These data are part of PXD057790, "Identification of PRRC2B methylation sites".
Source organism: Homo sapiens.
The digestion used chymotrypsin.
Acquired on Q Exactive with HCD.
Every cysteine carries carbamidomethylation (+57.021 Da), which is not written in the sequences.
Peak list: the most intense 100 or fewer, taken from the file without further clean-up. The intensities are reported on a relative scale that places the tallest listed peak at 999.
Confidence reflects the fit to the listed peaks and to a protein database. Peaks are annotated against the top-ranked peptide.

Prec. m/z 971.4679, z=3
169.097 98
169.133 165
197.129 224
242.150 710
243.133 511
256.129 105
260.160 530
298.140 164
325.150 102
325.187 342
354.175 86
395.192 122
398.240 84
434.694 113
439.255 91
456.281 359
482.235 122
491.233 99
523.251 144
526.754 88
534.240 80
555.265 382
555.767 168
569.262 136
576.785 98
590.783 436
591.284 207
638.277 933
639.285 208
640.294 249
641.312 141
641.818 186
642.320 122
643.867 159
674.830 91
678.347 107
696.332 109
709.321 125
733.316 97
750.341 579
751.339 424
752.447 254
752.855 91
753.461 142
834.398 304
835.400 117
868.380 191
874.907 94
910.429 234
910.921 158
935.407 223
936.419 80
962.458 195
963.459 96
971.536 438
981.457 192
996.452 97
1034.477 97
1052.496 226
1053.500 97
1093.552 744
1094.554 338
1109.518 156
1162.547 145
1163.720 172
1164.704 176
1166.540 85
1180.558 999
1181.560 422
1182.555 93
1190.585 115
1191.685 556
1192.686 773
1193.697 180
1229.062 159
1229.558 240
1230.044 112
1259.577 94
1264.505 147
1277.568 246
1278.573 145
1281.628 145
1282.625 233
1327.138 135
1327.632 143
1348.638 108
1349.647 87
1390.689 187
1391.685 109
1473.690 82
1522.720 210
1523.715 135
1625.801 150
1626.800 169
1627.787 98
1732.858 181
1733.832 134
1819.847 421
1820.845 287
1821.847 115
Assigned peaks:
- y2, 260.160
- y4, 456.281
- y10, 1093.552
- y13, 1390.689
- y17, 1732.858
- b6, 696.332
- b8, 868.380
- b8^2, 434.694
- b9, 981.457
- b9^2, 491.233
- b10, 1052.496
- b10^2, 526.754
- b11, 1109.518
- b11^2, 555.265
- b12, 1180.558
- b12^2, 590.783
- b14, 1348.638
- b14^2, 674.830
- b16, 1522.720
- b18^2, 874.907
- b19, 1819.847
- b19^2, 910.429
- b25^2, 1229.062
- b26^2, 1277.568
- b27^2, 1327.138
- y2-H2O, 242.150
- y2-NH3, 243.133
- y4-NH3, 439.255
- b9-H2O^2, 482.235
- b10-H2O, 1034.477
- b12-H2O, 1162.547
- b16-H2O^2, 752.855
- internal-AP, 169.097
- internal-PV-CO, 169.133
- internal-PV, 197.129
- internal-PAS, 256.129
- internal-PEA, 298.140
- internal-PVQ, 325.187
- internal-PEAP, 395.192
- internal-PPAEQ, 523.251
- internal-PPAEQD, 638.277
- b11^2+i, 555.767
- b12^2+i, 591.284
- internal-PPAEQD+i, 639.285
- b10+i, 1053.500
- y10+i, 1094.554
- b12+i, 1181.560
- b12+2i, 1182.555
- b25^2+i, 1229.558
- b27^2+i, 1327.632
- b14+i, 1349.647
- y13+i, 1391.685
- b16+i, 1523.715
- b19+i, 1820.845
- b19+2i, 1821.847
Best candidate: KSHVEDGDIAGAPASSPEAPPAEQDPVQL
Certainty: 0.99
Chemical formula: C124H194N34O47
Mass error: -0.6 ppm
Bond coverage: 13 of 28
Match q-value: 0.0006
Protein match: Ribosome-binding protein 1 (RRBP1, Q9P2E9)
Protein positions: 1262-1290
Order not fixed by the main ion series: K1-D6, G7-D8, P13-A14, P17-E18, P20-D25, Q28-L29